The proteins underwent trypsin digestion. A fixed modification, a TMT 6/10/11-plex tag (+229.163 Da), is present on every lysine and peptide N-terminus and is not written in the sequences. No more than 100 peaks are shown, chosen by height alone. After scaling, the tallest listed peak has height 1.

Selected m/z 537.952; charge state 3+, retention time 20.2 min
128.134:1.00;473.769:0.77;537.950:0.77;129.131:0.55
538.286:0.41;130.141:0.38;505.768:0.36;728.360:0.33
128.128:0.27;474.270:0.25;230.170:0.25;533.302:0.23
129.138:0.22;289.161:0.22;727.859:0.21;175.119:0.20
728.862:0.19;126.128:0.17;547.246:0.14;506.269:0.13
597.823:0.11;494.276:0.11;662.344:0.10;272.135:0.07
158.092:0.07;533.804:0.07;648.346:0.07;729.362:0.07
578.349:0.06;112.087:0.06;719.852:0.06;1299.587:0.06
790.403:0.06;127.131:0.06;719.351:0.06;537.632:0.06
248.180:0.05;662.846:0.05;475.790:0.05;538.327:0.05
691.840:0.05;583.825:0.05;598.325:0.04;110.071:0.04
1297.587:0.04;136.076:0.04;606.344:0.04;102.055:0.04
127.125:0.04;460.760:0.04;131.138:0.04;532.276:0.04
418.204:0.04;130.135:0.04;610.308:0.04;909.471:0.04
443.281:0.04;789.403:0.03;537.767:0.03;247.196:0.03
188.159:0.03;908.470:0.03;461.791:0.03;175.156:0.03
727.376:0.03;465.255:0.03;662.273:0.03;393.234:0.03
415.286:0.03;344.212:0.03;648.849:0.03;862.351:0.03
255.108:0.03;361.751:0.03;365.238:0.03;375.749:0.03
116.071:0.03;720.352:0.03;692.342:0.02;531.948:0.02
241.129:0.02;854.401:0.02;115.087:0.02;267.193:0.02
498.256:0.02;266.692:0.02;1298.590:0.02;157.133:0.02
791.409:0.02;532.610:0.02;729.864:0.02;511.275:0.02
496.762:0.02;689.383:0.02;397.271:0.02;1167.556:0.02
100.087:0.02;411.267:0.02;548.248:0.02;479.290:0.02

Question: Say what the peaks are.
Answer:
- 175.119: y1 +R
- 289.161: y2 +N
- 418.204: y3 +E
- 547.246: y4 +E
- 662.273: y5 +D
- 862.351: y7 +AE
- 610.308: y8 2+ +K
- 393.234: b1 +Y
- 375.749: b2 2+ +K
- 411.267: b3 2+ +A
- 475.790: b4 2+ +E
- 533.302: b5 2+ +D
- 597.823: b6 2+ +E
- 662.344: b7 2+ +E
- 158.092: y1-NH3
- 272.135: y2-NH3
- 365.238: a1
- 531.948: parent-H2O 3+
- 532.276: parent-NH3 3+
- 537.950: parent 3+
- 102.055: imm(E)
- 112.087: imm(R-NH3)
- 136.076: imm(Y)
- 230.170: whole tag
- 126.128: tag reporter
- 127.125: tag reporter
- 127.131: tag reporter
- 128.128: tag reporter
- 128.134: tag reporter
- 129.131: tag reporter
- 129.138: tag reporter
- 130.135: tag reporter
- 130.141: tag reporter
- 131.138: tag reporter
- 532.610: parent-NH3 3+ isotope
- 533.804: b5 2+ isotope
- 538.286: parent 3+ isotope
- 548.248: y4 isotope
- 598.325: b6 2+ isotope
- 662.846: b7 2+ isotope

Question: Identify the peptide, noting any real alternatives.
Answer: YKAEDEENR
Probability: 0.99
Alternatives: none in contention